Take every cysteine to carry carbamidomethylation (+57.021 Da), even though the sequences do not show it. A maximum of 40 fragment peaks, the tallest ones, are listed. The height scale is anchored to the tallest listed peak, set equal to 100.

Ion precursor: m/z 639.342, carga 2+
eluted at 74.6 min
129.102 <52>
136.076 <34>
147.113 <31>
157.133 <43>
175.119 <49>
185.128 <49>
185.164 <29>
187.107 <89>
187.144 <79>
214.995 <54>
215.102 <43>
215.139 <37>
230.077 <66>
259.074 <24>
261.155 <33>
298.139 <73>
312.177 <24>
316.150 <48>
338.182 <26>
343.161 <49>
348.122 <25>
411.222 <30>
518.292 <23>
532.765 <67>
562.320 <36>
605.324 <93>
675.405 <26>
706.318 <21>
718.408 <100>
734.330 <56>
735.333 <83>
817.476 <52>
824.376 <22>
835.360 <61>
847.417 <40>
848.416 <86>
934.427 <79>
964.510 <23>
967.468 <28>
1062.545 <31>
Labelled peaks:
147.113	y1
261.155	y2
518.292	y5
605.324	y6
718.408	y7
817.476	y8
964.510	y9
185.128	b2
129.102	y1-H2O
157.133	a2
348.122	internal AEM(ox)
Possible sequences: {"IAEM(ox)VLSGSINK": 0.99}
Mods: oxidation on M4; Molecular formula: C54H96N14O19S; Theoretical neutral mass: 1276.6697 Da; Bond coverage: 8 of 11; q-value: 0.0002

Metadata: Experimental condition: organism: microbial mat metagenome (Epsilon- and Gammaproteobacteria); material: filamentous microbial biofilm; setting: shallow-water marine gas vent, about 3 m depth; extract: total protein, Laemmli buffer and urea, in-gel trypsin digest; method: label-free nanoLC-MS/MS, C18, Q Exactive HF, data-dependent acquisition. The peptides come from proteins digested with trypsin.